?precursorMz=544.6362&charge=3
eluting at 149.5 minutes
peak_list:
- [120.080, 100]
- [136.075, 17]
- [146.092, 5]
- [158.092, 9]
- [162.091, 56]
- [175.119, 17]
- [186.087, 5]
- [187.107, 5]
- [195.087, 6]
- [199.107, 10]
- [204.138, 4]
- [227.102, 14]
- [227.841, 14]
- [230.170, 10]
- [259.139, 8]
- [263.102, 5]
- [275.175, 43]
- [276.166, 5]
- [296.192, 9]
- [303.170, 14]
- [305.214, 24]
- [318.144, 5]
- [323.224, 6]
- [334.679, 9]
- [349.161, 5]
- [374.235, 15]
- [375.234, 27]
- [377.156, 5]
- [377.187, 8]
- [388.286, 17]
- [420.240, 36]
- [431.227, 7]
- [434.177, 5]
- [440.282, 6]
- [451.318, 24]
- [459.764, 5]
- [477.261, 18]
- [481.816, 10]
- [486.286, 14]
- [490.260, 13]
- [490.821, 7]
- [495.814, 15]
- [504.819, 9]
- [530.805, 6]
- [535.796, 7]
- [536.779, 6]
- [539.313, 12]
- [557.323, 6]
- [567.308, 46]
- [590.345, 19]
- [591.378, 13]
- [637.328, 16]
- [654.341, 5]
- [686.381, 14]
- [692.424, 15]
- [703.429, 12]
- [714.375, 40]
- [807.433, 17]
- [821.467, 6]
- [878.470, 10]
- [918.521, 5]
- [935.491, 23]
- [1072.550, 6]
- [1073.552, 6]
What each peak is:
y1 +K[+304.2071] 451.318
y3 +GT[-18.0106] 591.378
y3(2+) 296.192
y4 +T 692.424
y5 +E 821.467
y6 +P 918.521
y6(2+) 459.764
b1 +[+304.2071]-D 420.240
b2 +F 567.308
b3 +F 714.375
a2 539.313
a3 686.381
imm. F 120.080
whole tag 305.214
Top candidate: [+304.2071]-DFFPETGT[-18.0106]K[+304.2071]
Match probability: 0.85
Other contenders: n/a
Modified residues: a TMTpro tag on the N-terminus, dehydration on T8 and a TMTpro tag on K9
Elemental formula: C64[13C]14H116N12[15N]4O21
Calculated monoisotopic mass: 1630.8852 Da
Precursor mass error: +1.0 ppm
Share of listed intensity explained: 37%
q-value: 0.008
From protein: Tyrosine--tRNA ligase, mitochondrial (YARS2, Q9Y2Z4)
Protein positions: 50-58
Species: Homo sapiens
Measured neutral mass: 1630.887 Da

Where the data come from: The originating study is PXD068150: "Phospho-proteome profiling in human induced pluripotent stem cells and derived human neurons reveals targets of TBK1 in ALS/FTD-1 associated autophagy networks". The sample was prepared from Homo sapiens. Sample conditions: method: TMTpro 18-plex, Orbitrap HCD MS2. Proteolysis: trypsin. Tandem mass spectra were obtained by HCD.